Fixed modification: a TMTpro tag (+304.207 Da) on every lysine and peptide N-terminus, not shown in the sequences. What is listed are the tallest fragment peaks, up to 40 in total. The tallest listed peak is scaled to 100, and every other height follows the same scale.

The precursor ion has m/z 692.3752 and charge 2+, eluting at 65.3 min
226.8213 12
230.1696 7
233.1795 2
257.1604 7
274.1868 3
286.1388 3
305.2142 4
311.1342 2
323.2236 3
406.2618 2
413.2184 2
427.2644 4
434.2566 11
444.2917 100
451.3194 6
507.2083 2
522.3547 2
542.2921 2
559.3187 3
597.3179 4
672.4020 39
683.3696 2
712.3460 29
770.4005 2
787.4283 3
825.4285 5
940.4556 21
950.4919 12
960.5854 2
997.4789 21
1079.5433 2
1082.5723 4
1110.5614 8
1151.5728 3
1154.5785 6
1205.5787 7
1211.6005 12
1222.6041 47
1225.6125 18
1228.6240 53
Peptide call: EYDIDGLVR
Chance of being right: 99%
Modified residues: only the fixed ones; Formula: C55[13C]7H99N13[15N]2O20; Monoisotopic mass: 1382.7366 Da; Precursor error: -0.6 ppm; Matched intensity: 61%; Cleavages seen: 7 of 8; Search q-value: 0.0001; From protein: Ribonuclease R (vacB, Q6MQN7)
Fragment annotation:
226.8213 12 unassigned
230.1696 7 unassigned
233.1795 2 unassigned
257.1604 7 y2-NH3
274.1868 3 y2
286.1388 3 int(IDG)
305.2142 4 cleaved tag
311.1342 2 unassigned
323.2236 3 unassigned
406.2618 2 a1
413.2184 2 unassigned
427.2644 4 y4-NH3
434.2566 11 b1
444.2917 100 y4
451.3194 6 unassigned
507.2083 2 int(YDID)
522.3547 2 unassigned
542.2921 2 y5-NH3
559.3187 3 y5
597.3179 4 b2
672.4020 39 y6
683.3696 2 precursor-H2O++
712.3460 29 b3
770.4005 2 y7-NH3
787.4283 3 y7
825.4285 5 b4
940.4556 21 b5
950.4919 12 y8
960.5854 2 unassigned
997.4789 21 b6
1079.5433 2 unassigned
1082.5723 4 a7
1110.5614 8 b7
1151.5728 3 unassigned
1154.5785 6 unassigned
1205.5787 7 unassigned
1211.6005 12 unassigned
1222.6041 47 unassigned
1225.6125 18 unassigned
1228.6240 53 unassigned

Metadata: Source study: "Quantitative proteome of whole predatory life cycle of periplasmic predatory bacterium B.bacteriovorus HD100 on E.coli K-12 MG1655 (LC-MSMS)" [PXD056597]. Sample species: Bdellovibrio bacteriovorus HD100. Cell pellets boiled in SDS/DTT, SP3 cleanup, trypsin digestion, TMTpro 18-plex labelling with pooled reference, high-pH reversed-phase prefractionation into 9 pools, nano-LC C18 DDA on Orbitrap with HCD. The peptides result from digestion with trypsin. Spectra from Orbitrap Fusion Lumos.